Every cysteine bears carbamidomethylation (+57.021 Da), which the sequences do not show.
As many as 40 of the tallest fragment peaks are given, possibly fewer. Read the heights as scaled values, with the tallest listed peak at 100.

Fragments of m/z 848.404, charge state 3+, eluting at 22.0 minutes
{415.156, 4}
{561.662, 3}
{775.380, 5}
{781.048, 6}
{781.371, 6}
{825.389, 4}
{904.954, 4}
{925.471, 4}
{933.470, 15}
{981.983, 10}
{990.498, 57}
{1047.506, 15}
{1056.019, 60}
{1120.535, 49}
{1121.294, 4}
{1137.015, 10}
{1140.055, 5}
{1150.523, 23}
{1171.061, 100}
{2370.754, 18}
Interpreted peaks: 904.95 is y16++, 933.47 is y17++ +G, 990.50 is y18++ +N, 1056.02 is y19++ +M, 1120.54 is y20++ +E, 1171.06 is y21++ +T, 781.05 is y21+++, 1150.52 is b21++, 981.98 is y18-NH3++, 1047.51 is y19-NH3++
ID: AMTEMNGAFCSSRQMRVGIATPK (good, 90%)
PTMs: only the fixed ones
Bond coverage: 7 of 22
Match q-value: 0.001
Precursor neutral mass: 2542.190 Da
Order not fixed by the main ion series: A1-M2, A8-T21, P22-K23

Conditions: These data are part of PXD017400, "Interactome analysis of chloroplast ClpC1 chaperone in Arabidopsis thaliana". The sample was sourced from Arabidopsis thaliana. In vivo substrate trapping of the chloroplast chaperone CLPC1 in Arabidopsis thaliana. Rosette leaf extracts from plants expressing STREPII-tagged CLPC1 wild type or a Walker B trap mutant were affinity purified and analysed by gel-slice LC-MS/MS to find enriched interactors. Experimental condition: material: rosette leaf, StrepTactin affinity eluate. Enzyme used for proteolysis: trypsin. Tandem mass spectra were obtained on Q Exactive.